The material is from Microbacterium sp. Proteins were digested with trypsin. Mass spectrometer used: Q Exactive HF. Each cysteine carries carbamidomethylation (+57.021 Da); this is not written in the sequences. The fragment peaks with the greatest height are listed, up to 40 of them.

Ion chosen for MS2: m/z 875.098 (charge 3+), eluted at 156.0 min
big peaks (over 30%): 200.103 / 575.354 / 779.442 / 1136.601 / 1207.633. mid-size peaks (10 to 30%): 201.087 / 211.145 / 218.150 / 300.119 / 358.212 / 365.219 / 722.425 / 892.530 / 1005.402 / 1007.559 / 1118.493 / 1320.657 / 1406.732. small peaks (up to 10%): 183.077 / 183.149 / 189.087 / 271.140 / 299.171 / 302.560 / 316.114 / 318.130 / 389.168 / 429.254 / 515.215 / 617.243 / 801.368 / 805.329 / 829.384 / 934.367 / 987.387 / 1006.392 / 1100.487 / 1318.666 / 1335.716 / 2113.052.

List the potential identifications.
STEASDDVEALVAQAEDIGFPLFAK - 99%

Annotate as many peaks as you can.
y(2) at 218.15; y(3) at 365.22; y(5) at 575.35; y(6) at 722.43; y(7) at 779.44; y(8) at 892.53; y(9) at 1007.56; y(10) at 1136.60; y(11) at 1207.63; y(13) at 1406.73; b(2) at 189.09; b(3) at 318.13; b(4) at 389.17; b(8) at 805.33; b(9) at 934.37; b(10) at 1005.40; b(11) at 1118.49; y(12)-NH3 at 1318.67; b(3)-H2O at 300.12; b(10)-H2O at 987.39; int. EA-H2O at 183.08; int. PL-CO at 183.15; int. AQ at 200.10; int. EA at 201.09; int. PL at 211.15; int. AQA at 271.14; int. VAQ at 299.17; int. AED at 316.11; int. FPL at 358.21; int. PLFA at 429.25